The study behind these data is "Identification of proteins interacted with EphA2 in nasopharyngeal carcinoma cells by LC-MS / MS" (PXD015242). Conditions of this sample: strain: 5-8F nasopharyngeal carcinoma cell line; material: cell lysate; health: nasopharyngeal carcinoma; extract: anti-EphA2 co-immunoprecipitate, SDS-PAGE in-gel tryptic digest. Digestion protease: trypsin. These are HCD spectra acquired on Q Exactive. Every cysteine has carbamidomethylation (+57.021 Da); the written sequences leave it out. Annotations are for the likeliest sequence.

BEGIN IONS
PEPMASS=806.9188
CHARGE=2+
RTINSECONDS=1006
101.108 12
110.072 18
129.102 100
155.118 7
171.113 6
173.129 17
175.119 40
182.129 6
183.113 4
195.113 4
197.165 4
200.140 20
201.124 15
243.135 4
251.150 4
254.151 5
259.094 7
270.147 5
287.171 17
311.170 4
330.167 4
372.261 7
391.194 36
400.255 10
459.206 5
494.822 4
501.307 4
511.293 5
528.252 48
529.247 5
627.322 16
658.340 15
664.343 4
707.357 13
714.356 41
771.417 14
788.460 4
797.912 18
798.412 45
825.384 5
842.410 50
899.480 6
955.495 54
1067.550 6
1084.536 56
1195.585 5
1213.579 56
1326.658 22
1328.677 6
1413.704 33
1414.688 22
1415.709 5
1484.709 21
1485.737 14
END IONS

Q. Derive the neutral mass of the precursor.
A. The expression (m/z − 1.00728) × 2 evaluates to 1611.823 Da.

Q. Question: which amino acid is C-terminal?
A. Arginine, symbol R.

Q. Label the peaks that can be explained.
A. {"y1+": 175.12, "y3+": 391.19, "y4+": 528.25, "y5+": 627.32, "y6+": 714.36, "y7+": 842.41, "y8+": 955.50, "y9+": 1084.54, "y10+": 1213.58, "y11+": 1326.66, "y12+": 1413.70, "y12++": 707.36, "b2+": 200.14, "b3+": 287.17, "b4+": 400.26, "b6+": 658.34, "b7+": 771.42, "b8+": 899.48, "y7-NH3+": 825.38, "b2-H2O+": 182.13, "b2-NH3+": 183.11, "b3-NH3+": 270.15, "b5-H2O+": 511.29, "a1+": 101.11, "a4+": 372.26, "precursor-H2O++": 797.91, "precursor-NH3++": 798.41, "int SL-CO": 173.13, "int SL": 201.12, "int LE": 243.14, "int EE": 259.09, "int SLE": 330.17, "int SLEE": 459.21, "imm H": 110.07}

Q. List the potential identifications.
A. {"KASLEELQSVHSER": "99%"}

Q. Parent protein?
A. Histone deacetylase 7 (HDAC7, Q8WUI4), residues 571 to 584.

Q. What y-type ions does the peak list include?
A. y1, y3, y4, y5, y6, y7, y8, y9, y10, y11 and y12.

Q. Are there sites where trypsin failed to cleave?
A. The number of missed sites is 1: after K1.

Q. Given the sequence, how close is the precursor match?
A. Theoretical m/z 806.9181; mass error +0.9 ppm.